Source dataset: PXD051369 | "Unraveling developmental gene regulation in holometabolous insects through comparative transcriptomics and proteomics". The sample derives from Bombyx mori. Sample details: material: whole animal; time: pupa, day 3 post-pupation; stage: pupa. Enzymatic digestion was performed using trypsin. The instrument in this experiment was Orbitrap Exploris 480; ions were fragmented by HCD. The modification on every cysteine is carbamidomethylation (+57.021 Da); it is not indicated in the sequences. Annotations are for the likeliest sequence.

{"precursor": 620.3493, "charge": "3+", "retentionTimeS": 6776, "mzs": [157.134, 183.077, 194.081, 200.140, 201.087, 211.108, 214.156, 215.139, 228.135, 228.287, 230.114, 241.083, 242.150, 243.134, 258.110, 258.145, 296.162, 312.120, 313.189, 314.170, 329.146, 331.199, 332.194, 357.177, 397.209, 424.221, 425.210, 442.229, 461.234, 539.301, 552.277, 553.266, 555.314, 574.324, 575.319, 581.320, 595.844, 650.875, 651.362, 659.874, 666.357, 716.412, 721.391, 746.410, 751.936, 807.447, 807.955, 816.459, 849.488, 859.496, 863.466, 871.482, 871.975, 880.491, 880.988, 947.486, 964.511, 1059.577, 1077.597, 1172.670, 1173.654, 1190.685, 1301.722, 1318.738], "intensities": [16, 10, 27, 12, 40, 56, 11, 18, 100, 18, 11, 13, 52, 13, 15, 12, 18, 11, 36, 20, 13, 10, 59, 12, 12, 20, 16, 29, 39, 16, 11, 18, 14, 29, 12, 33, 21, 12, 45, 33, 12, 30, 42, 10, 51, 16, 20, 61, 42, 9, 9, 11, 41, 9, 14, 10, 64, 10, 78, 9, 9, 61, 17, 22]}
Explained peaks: 228.135 [b2], 1077.597 [y9], 964.511 [y8], 816.459 [y14 2+], 1190.685 [y10], 332.194 [y3], 211.108 [b2-NH3], 242.150 [int LQ], 751.936 [y13 2+], 651.362 [y11-NH3 2+], 721.391 [y6], 849.488 [y7], 871.975 [y15-NH3 2+], 201.087 [int EA], 461.234 [y4], 313.189 [int ALQ], 659.874 [y11 2+], 716.412 [y12 2+], 442.229 [int QEAL], 574.324 [y5], 1318.738 [y11], 595.844 [y10 2+], 314.170 [int EAL], 807.955 [y14-NH3 2+], 296.162 [int EAL-H2O], 215.139 [int LE-CO], 1301.722 [y11-NH3], 807.447 [y14-H2O 2+], 539.301 [y9 2+], 258.110 [int QE], 880.988 [y15 2+ isotope], 329.146 [int QEA], 243.134 [int LE], 357.177 [b3], 200.140 [a2], 650.875 [y11-H2O 2+], 258.145 [y2-NH3], 230.114 [int QE-CO], 871.482 [y15-H2O 2+], 214.156 [int LQ-CO], 947.486 [y8-NH3], 183.077 [int EA-H2O], 1059.577 [y9-H2O], 1172.670 [y10-H2O], 1173.654 [y10-NH3], 880.491 [y15 2+]
Proposed sequence: VQEALQLLDKFLEGQK - 99%
Formula: C84H139N21O26
Calculated mass: 1858.0200 Da
Mass error: +3.3 ppm
Share of listed intensity explained: 83%
Cleavages seen: 13 of 15
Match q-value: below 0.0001
Source protein: Glutathione S-transferase delta (GST delta, Q60GK5)
Protein positions: 132-147
Observed mass: 1858.026 Da